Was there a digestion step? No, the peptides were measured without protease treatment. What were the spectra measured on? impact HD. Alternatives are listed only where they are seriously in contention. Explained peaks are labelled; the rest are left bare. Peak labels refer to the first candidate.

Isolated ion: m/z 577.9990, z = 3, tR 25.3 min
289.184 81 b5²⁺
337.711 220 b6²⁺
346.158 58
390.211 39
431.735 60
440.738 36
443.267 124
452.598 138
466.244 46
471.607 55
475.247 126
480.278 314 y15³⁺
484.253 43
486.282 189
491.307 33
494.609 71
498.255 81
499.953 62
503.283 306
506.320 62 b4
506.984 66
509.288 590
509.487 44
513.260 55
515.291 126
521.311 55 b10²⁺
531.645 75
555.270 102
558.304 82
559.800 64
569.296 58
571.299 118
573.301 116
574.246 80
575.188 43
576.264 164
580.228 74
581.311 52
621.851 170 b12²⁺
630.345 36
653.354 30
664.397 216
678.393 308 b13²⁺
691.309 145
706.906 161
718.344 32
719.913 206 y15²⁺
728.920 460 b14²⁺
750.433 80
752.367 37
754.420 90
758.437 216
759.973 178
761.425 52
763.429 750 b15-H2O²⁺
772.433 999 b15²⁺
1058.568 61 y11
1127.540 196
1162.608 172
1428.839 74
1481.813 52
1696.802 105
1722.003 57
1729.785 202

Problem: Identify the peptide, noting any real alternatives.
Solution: HRIVAPPGGRSNITSLG, almost certain